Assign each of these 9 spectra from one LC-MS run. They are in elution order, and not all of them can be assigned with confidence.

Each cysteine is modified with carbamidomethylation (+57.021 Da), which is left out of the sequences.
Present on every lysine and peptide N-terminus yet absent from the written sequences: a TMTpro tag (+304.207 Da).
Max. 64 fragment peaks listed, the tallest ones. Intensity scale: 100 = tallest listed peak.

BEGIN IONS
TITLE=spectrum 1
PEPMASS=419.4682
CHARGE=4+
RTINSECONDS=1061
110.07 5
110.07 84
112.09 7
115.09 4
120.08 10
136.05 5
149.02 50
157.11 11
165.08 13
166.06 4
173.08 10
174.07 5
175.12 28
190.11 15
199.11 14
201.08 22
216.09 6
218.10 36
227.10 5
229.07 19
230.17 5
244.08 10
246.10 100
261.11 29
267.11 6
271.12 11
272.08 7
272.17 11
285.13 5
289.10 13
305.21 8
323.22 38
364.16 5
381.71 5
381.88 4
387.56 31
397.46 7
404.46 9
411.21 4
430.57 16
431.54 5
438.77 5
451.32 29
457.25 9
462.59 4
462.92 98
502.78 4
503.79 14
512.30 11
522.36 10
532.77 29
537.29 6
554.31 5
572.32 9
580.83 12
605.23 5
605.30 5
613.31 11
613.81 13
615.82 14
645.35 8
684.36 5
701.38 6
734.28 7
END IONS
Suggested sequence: no confident match

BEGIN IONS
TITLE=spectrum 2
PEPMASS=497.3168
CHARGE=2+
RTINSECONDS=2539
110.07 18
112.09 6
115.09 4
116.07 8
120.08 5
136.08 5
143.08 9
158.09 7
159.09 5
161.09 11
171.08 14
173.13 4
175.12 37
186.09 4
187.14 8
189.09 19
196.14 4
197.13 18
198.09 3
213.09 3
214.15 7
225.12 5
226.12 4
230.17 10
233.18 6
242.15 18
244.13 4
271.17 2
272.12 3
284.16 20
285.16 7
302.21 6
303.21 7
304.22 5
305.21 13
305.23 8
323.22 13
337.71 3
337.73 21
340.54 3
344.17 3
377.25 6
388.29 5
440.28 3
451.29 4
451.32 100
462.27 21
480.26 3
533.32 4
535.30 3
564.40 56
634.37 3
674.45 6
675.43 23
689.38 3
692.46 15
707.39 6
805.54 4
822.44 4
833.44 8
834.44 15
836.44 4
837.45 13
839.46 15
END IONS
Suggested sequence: unassigned

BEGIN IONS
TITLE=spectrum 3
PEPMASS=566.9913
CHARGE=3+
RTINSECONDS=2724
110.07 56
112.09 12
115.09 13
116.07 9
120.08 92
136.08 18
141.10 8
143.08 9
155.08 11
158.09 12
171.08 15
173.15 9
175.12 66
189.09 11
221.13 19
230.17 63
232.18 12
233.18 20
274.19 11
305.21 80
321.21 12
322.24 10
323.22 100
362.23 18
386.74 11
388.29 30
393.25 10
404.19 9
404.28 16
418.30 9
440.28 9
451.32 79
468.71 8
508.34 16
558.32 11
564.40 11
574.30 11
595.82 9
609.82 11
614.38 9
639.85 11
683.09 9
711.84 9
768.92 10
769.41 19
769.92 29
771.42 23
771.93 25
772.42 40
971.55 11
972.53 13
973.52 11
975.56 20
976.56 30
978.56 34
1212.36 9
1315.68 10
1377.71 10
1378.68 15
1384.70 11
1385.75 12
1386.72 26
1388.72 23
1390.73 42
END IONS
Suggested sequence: no peptide assigned

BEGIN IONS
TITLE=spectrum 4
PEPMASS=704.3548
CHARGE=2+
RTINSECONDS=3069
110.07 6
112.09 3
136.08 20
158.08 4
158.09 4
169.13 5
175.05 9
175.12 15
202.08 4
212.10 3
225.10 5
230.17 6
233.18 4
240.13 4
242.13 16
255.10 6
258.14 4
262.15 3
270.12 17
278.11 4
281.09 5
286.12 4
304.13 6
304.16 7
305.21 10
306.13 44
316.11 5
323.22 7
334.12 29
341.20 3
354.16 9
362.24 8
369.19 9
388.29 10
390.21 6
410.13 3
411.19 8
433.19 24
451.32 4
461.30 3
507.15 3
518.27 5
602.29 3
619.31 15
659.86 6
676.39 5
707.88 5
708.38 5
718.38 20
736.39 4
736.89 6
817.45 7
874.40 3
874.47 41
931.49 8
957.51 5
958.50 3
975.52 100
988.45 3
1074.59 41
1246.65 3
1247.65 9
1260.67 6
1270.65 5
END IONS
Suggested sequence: no reliable match

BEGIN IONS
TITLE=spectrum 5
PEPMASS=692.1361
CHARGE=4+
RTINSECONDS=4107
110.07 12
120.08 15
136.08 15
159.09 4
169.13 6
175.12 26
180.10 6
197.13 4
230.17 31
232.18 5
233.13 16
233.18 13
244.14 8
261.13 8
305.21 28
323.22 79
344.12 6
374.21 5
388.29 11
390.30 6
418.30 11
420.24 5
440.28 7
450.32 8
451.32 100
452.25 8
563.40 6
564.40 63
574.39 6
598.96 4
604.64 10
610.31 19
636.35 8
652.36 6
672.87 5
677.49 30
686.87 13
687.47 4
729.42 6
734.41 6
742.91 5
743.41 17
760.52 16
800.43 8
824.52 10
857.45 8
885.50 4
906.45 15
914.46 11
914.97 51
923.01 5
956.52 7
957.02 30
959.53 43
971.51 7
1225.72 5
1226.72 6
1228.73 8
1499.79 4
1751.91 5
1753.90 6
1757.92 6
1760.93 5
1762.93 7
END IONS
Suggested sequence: unidentified

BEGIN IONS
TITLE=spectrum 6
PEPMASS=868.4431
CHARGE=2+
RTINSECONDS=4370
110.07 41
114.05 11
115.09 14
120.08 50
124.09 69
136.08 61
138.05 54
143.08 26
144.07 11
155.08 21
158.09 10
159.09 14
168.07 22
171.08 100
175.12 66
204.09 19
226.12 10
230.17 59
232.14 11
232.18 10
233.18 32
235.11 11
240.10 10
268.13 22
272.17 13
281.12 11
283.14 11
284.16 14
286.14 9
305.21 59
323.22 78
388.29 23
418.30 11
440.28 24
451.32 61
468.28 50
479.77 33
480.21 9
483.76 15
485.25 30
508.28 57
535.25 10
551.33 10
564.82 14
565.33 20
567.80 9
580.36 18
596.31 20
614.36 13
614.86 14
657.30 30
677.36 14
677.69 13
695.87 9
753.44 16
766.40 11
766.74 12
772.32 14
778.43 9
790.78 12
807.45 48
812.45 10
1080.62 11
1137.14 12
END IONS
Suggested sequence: unidentified

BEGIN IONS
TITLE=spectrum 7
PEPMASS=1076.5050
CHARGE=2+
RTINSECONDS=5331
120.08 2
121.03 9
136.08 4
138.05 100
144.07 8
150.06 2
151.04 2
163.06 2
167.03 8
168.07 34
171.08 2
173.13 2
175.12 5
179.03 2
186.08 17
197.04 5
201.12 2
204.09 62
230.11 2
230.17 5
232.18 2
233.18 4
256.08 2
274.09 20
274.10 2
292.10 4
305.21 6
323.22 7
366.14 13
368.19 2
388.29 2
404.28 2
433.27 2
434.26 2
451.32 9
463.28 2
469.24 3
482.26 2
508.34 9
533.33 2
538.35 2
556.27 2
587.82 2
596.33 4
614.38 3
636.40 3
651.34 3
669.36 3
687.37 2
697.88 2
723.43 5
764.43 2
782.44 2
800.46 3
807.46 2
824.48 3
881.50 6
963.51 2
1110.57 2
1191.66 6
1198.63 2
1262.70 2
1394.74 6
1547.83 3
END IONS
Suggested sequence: no peptide assigned

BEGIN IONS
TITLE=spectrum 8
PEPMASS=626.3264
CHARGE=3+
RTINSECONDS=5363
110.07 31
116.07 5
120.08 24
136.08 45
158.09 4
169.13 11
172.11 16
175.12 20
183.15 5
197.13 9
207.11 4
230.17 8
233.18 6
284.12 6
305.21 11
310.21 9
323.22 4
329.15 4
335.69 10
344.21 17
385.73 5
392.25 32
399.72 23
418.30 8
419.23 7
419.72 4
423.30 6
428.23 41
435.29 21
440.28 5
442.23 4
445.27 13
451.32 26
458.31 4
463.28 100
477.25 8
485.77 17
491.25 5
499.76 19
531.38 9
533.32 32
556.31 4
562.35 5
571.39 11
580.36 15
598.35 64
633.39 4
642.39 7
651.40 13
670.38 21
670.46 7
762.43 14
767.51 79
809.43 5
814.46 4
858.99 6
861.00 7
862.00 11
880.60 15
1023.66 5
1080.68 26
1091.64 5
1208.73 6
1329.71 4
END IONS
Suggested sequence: unknown

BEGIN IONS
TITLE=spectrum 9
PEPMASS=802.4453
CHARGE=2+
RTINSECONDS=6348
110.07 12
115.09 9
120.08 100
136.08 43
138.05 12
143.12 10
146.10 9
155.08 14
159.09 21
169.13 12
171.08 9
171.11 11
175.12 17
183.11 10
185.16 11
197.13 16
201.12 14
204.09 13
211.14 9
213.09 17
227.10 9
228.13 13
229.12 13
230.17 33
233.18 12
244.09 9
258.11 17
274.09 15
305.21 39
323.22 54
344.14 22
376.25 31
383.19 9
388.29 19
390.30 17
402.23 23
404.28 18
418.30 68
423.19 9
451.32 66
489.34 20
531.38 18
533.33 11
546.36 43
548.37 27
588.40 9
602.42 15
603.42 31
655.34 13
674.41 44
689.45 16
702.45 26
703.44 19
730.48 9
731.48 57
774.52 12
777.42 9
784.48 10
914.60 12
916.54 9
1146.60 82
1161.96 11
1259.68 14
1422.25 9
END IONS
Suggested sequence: none found

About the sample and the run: The biological source of the sample is Homo sapiens. Digestion enzyme: trypsin. Recorded with HCD fragmentation (instrument: Orbitrap Exploris 480).